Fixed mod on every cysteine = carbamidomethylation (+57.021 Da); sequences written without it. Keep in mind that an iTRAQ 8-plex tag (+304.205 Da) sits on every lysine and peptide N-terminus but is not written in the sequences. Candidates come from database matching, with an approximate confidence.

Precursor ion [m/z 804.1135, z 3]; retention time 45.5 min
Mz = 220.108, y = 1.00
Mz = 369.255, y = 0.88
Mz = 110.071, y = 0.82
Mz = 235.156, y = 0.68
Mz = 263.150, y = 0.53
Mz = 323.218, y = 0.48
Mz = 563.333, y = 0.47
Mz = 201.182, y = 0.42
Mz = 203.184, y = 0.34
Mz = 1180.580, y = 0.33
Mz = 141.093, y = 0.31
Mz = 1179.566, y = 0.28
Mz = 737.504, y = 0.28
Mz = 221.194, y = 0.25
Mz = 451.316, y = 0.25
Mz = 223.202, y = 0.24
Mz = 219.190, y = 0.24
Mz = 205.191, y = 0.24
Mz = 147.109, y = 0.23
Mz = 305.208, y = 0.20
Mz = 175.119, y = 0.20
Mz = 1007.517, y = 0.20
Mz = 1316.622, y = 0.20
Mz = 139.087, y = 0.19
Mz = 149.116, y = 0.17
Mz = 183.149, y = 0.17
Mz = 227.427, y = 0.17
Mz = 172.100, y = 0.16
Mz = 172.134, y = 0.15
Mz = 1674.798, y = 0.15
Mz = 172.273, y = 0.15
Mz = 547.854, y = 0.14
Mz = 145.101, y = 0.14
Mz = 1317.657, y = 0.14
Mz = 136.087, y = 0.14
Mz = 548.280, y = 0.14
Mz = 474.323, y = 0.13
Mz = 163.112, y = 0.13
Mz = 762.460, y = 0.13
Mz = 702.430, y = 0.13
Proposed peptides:
1. KPLFHGDSEIDQLFR - 99%
PTMs: only the fixed ones; Precursor error: -3.3 ppm; Matched intensity: 32%; Cleavages seen: 7 of 14; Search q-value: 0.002; Residues the ladder does not order: P2-L3, G6-D7, S8-D11, Q12-F14
Annotated peaks: 175.12 (y1); 563.33 (y4); 1007.52 (y8); 1179.57 (y10); 1316.62 (y11); 737.50 (b1); 369.26 (b1^2); 474.32 (b3^2); 547.85 (b4^2); 702.43 (b7^2); 110.07 (imm H)

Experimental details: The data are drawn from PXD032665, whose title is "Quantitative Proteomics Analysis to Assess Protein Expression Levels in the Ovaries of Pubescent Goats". Organism: Capra hircus. Sample details: strain: Anhui white goat; material: ovary; itraq mix: prepubertal and pubertal ovaries. Digested with trypsin. MS instrument: Q Exactive HF.